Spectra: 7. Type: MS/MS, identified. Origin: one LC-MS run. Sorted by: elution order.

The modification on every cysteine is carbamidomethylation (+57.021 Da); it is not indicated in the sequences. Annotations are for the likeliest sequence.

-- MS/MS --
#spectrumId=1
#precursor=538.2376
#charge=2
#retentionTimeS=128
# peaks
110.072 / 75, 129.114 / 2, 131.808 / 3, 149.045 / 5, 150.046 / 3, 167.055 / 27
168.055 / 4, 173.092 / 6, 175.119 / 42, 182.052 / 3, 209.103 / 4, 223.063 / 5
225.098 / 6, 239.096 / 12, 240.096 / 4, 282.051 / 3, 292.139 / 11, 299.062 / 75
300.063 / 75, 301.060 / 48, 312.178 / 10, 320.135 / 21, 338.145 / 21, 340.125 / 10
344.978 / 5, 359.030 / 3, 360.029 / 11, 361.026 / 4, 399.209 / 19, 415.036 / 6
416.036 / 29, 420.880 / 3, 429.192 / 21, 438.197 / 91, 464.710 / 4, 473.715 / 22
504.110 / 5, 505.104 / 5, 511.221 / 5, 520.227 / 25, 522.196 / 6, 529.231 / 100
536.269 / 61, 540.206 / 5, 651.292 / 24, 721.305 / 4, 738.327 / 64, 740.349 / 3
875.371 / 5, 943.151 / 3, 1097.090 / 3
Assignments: y1 +R = 175.119, y2 +H = 312.178, y3 +S = 399.209, y4 +H = 536.269, y5 +D = 651.292, y6 +S = 738.327, y7++ +H = 438.197, y8++ +A = 473.715, b3 +EAH = 338.145, b5 +SD = 540.206, y6-NH3 = 721.305, y7-H2O++ = 429.192, y8-H2O++ = 464.710, b3-H2O = 320.135, b5-H2O = 522.196, a2 = 173.092, precursor-H2O++ = 529.231, AH internal = 209.103, HS internal = 225.098, HSD internal = 340.125, imm H = 110.072, imm R = 129.114
Rank 1: EAHSDHSHR
Match probability: 0.99

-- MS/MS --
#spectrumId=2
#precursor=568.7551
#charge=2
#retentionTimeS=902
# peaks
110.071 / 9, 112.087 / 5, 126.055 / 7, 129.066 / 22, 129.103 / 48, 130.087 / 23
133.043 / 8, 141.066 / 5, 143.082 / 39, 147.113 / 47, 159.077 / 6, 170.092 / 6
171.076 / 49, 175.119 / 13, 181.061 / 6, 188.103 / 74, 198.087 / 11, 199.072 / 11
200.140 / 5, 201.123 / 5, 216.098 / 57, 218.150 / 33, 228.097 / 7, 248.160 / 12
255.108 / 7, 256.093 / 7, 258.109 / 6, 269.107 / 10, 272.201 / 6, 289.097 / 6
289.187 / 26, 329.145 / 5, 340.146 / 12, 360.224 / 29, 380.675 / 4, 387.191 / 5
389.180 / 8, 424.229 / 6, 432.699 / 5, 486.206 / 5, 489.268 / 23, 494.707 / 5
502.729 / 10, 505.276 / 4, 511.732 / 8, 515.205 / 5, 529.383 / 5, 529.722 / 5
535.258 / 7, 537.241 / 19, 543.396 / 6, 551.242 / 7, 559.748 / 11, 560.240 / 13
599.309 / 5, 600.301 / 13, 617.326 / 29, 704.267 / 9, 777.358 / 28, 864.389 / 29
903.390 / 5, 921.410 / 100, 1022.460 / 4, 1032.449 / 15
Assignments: y1 +K = 147.113, y2 +A = 218.150, y3 +A = 289.187, y4 +A = 360.224, y5 +E = 489.268, y6 +Q = 617.326, y7 +C = 777.358, y7++ = 389.180, y8 +S = 864.389, y8++ = 432.699, y9 +G = 921.410, y10 +T = 1022.460, y10++ = 511.732, b2 +NT = 216.098, y1-H2O = 129.103, y1-NH3 = 130.087, y2-H2O = 200.140, y2-NH3 = 201.123, y6-H2O = 599.309, y6-NH3 = 600.301, y10-H2O++ = 502.729, b2-H2O = 198.087, b2-NH3 = 199.072, b3-H2O = 255.108, b3-NH3 = 256.093, a2 = 188.103, precursor-H2O++ = 559.748, precursor-NH3++ = 560.240, TG-H2O internal = 141.066, AA internal = 143.082, TG internal = 159.077, QE internal = 258.109, CQ internal = 289.097, QEA internal = 329.145, imm C(cam) = 133.043
Rank 1: NTGSCQEAAAK
Match probability: 0.99

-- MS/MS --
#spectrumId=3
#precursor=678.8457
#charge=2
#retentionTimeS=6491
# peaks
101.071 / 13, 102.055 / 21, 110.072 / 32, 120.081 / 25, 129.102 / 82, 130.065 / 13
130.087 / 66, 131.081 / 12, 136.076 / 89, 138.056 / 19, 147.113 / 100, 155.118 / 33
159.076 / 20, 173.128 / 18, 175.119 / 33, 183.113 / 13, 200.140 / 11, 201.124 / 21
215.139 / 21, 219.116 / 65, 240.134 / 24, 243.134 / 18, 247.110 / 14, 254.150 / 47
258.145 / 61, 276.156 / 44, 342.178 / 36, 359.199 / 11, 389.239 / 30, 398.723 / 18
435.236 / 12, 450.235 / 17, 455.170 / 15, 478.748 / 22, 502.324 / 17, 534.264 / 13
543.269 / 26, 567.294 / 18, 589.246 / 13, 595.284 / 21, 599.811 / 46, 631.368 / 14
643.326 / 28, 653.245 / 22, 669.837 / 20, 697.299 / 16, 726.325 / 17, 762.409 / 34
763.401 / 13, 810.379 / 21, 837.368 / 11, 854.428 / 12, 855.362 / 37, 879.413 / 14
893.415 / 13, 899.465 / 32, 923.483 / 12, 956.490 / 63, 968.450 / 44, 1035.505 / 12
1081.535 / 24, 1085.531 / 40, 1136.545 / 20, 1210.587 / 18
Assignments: y1 +K = 147.113, y2 +E = 276.156, y3 +L = 389.239, y4 +I = 502.324, y5 +E = 631.368, y6 +M = 762.409, y7 +H = 899.465, y7++ = 450.235, y8 +G = 956.490, y8++ = 478.748, y9 +E = 1085.531, y9++ = 543.269, y10++ +L = 599.811, y11++ +S = 643.326, b2 +AS = 159.076, b6 = 595.284, b7 +M = 726.325, b8 +E = 855.362, b9 +I = 968.450, b10 +L = 1081.535, b11 +E = 1210.587, y1-H2O = 129.102, y1-NH3 = 130.087, y2-H2O = 258.145, y9-H2O++ = 534.264, b3-H2O = 254.150, a2 = 131.081, precursor-H2O++ = 669.837, SL-CO internal = 173.128, SL-H2O internal = 183.113, SL internal = 201.124, LE-CO internal = 215.139, LE internal = 243.134, EGHM internal = 455.170, imm E = 102.055, imm H = 110.072
Rank 1: ASLEGHMEILEK
Match probability: 0.99

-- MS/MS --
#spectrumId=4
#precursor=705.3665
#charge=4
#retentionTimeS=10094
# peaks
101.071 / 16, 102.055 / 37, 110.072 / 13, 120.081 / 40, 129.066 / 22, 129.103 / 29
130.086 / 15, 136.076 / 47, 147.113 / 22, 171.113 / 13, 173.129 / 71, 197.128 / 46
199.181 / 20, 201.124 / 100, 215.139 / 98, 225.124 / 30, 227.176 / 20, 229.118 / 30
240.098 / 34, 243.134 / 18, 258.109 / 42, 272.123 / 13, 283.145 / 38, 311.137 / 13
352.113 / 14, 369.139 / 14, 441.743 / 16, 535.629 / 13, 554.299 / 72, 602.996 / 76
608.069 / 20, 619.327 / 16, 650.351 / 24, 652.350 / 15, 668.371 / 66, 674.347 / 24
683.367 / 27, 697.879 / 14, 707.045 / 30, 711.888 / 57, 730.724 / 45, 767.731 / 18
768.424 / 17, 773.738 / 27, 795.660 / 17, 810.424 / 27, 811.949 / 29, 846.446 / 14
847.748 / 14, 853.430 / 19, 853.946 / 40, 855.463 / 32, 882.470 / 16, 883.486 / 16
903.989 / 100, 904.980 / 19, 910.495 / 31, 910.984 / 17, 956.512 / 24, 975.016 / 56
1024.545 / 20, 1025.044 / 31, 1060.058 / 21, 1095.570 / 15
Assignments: y1 +K = 147.113, y7 = 882.470, y7++ = 441.743, y9++ +PQ = 554.299, y13++ = 810.424, y14++ +S = 853.946, y15++ +L = 910.495, y16++ +E = 975.016, y16+++ = 650.351, y17++ +V = 1024.545, y17+++ = 683.367, y18++ +A = 1060.058, y18+++ = 707.045, y19+++ +A = 730.724, y20+++ +E = 773.738, b2 +EI = 243.134, y1-H2O = 129.103, y1-NH3 = 130.086, b2-H2O = 225.124, a1 = 102.055, a2 = 215.139, EAA internal = 272.123, imm Q = 101.071, imm H = 110.072, y17++ isotope = 1025.044
Rank 1: EIEQEAAVELSQLRDPQHDLDRVK
Match probability: 0.90

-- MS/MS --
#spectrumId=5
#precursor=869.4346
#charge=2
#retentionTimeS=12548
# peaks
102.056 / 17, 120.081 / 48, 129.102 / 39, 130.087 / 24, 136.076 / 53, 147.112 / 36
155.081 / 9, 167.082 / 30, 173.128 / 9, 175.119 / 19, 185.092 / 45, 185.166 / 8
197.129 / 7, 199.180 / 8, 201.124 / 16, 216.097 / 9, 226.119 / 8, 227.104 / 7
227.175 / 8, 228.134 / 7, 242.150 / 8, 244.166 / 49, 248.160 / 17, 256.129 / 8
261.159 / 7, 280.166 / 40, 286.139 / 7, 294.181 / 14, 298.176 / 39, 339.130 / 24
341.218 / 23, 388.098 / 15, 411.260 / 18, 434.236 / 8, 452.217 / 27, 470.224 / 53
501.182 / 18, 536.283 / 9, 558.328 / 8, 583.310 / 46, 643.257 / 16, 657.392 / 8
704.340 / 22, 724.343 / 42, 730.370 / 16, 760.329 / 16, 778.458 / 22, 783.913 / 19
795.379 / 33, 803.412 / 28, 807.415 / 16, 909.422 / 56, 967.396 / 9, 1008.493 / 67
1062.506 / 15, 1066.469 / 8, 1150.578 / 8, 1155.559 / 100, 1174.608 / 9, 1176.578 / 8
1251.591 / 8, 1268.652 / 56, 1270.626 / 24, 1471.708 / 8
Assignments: y1 +K = 147.112, y2 +F = 294.181, y4 +NQ = 536.283, y6 +GM = 724.343, y7 +A = 795.379, y8 +N = 909.422, y9 +V = 1008.493, y10 +F = 1155.559, y11 +L = 1268.652, b5 = 470.224, b6 +L = 583.310, b7 +F = 730.370, y1-H2O = 129.102, y1-NH3 = 130.087, b4-H2O = 339.130, b5-H2O = 452.217, PS-H2O internal = 167.082, SL-CO internal = 173.128, PS internal = 185.092, LL-CO internal = 199.180, SL internal = 201.124, LL internal = 227.175, LF internal = 261.159, PSL-H2O internal = 280.166, PSL internal = 298.176, PSLL internal = 411.260, PSLLF internal = 558.328, PSLLFV internal = 657.392, imm F = 120.081
Rank 1: GDPSLLFVNAGMNQFK
Match probability: 0.99

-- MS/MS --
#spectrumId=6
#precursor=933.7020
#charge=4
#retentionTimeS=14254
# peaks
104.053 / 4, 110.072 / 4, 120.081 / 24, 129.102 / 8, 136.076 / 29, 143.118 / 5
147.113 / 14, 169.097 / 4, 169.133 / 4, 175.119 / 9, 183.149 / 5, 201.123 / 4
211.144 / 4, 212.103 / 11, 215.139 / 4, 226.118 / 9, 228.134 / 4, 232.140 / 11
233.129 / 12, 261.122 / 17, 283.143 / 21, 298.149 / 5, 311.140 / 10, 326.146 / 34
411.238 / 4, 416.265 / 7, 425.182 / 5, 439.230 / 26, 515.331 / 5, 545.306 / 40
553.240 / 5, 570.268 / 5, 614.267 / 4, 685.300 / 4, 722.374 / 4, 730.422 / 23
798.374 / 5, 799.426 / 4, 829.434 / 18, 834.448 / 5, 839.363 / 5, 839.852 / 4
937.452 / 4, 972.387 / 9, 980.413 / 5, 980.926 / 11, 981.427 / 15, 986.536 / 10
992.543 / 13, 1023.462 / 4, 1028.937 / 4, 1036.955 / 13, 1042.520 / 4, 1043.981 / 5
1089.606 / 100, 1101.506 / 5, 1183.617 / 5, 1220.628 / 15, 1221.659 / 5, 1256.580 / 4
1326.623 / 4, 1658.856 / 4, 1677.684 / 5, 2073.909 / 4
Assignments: y1 +R = 175.119, y2 +G = 232.140, y4 +AI = 416.265, y5 +V = 515.331, y7 +SQ = 730.422, y9 +YV = 992.543, y10 +P = 1089.606, y10++ = 545.306, y11 +M = 1220.628, y15 = 1658.856, b2 +YF = 311.140, b3 +N = 425.182, b16 = 1677.684, b16++ = 839.363, b19++ +PQG = 980.413, b20++ +I = 1036.955, a2 = 283.143, IP-CO internal = 183.149, IP internal = 211.144, NP internal = 212.103, PQ internal = 226.118, NL internal = 228.134, PY-CO internal = 233.129, PY internal = 261.122, PNN internal = 326.146, IPNN internal = 439.230, PNNLM internal = 570.268, imm M = 104.053, imm H = 110.072, imm F = 120.081, imm Y = 136.076
Rank 1: YFNPTGAHASGCIGEDPQGIPNNLMPYVSQVAIGR at M+1
Match probability: 0.90

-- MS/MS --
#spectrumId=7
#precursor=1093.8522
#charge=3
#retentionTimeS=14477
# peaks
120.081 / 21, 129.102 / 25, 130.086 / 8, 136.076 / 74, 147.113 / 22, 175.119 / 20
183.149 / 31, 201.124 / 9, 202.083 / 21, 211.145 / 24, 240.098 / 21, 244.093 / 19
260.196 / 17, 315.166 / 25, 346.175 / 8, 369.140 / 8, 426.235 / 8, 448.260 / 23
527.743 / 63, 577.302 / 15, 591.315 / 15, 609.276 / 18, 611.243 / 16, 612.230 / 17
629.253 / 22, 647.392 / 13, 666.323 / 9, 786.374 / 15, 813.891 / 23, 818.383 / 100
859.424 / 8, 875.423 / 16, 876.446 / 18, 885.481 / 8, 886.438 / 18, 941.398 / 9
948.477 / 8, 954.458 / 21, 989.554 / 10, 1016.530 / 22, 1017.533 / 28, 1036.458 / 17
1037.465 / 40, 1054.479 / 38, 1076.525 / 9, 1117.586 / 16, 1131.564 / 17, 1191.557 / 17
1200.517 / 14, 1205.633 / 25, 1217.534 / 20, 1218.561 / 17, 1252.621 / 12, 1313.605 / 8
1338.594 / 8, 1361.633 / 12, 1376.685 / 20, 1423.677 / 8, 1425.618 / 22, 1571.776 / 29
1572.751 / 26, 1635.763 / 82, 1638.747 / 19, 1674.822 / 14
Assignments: y1 +K = 147.113, y2 +L = 260.196, y4 +GM = 448.260, y5 +E = 577.302, y9 = 1076.525, y10 +D = 1191.557, y11 +M(ox) = 1338.594, y12 +S = 1425.618, y14 +PL = 1635.763, y14++ = 818.383, b5 = 629.253, b8 +PTN = 941.398, b9 +L = 1054.479, b10 +Y = 1217.534, y1-H2O = 129.102, y1-NH3 = 130.086, y12-CH4SO = 1361.633, b2-NH3 = 240.098, b3-NH3 = 369.140, b5-H2O = 611.243, b5-NH3 = 612.230, b10-NH3 = 1200.517, b11-NH3 = 1313.605, LP-CO internal = 183.149, IS internal = 201.124, SN internal = 202.083, LP internal = 211.145, QD internal = 244.093, ISN internal = 315.166, PTNL internal = 426.235, imm Y = 136.076
Rank 1: QQEQDPTNLYISNLPLSM(ox)DEQELEGMLK
Match probability: 0.90

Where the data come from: The sample material stems from Homo sapiens. The sample: material: cell line; strain: OVISE. Proteins were proteolysed with trypsin. Fragmentation technique: HCD.